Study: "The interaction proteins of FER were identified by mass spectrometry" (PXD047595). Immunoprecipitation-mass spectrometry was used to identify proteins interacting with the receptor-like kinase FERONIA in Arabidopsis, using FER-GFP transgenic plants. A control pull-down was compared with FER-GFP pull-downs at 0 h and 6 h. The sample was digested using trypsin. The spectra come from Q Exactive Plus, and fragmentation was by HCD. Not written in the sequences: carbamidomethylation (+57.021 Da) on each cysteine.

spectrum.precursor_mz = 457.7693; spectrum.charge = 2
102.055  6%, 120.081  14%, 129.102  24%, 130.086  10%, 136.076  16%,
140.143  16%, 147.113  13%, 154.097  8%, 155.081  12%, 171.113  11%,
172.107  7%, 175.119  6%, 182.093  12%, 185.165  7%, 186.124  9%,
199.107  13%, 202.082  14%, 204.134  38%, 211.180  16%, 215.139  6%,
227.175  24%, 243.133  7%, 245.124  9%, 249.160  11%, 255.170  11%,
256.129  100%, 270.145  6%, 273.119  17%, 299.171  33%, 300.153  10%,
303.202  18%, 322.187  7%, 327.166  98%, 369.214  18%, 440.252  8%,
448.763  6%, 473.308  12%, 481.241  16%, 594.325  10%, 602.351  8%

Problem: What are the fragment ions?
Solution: {"147.113": "y1", "204.134": "y2", "303.202": "y3", "473.308": "y5", "602.351": "y6", "129.102": "y1-H2O", "130.086": "y1-NH3", "186.124": "y2-H2O", "182.093": "b2-H2O", "481.241": "b5-H2O", "594.325": "b6-H2O", "172.107": "a2", "448.763": "precursor-H2O++", "300.153": "int. LEG", "102.055": "imm(E)"}

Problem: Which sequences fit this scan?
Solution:
#1 QALEGIVGK	99%

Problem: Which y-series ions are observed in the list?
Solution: y1, y2, y3, y5 and y6.

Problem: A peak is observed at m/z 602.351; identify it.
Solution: The peak at m/z 602.351 is assigned to y6, which represents the last 6 residues (EGIVGK), charge 1+.

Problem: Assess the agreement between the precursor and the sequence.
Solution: Compared with the calculated m/z (457.7689), the error amounts to +0.8 ppm.

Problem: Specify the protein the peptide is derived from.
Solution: 5-methyltetrahydropteroyltriglutamate--homocysteine methyltransferase 1 (MS1, O50008), residues 311 to 319; the same sequence is also encoded elsewhere (other genes: 1).